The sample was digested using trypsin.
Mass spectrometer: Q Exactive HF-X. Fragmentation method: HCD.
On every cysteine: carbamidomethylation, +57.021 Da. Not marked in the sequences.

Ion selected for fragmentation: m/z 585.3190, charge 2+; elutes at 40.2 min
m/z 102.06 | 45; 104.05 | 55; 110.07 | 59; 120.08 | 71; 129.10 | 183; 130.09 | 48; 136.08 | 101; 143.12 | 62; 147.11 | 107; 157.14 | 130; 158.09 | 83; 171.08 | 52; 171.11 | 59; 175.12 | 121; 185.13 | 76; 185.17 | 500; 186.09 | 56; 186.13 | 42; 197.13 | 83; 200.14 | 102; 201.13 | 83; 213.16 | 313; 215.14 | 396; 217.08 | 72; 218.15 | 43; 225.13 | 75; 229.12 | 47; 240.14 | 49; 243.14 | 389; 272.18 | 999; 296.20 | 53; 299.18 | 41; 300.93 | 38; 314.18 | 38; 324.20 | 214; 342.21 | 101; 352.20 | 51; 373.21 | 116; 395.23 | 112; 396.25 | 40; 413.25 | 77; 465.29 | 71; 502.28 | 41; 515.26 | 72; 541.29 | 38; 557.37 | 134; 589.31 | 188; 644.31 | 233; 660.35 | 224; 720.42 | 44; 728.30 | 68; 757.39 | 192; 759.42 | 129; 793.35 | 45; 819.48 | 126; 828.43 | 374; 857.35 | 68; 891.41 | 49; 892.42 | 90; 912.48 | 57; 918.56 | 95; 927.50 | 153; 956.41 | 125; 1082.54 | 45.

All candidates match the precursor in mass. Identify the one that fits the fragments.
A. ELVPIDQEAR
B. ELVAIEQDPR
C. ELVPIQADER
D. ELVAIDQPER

B; ELVAIEQDPR. Matched b and y ions per candidate: 5 for A, 10 for B, 5 for C and 8 for D.

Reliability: firm
Peak identities:
* 175.12 = y1
* 272.18 = y2
* 515.26 = y4
* 644.31 = y5
* 757.39 = y6
* 828.43 = y7
* 927.50 = y8
* 243.14 = b2
* 342.21 = b3
* 413.25 = b4
* 158.09 = y1-NH3
* 225.13 = b2-H2O
* 324.20 = b3-H2O
* 395.23 = b4-H2O
* 102.06 = a1
* 215.14 = a2
* 143.12 = internal-VA-CO
* 157.14 = internal-AI-CO
* 171.11 = internal-VA
* 185.13 = internal-AI
* 185.17 = internal-LV-CO
* 213.16 = internal-LV
* 314.18 = internal-AIE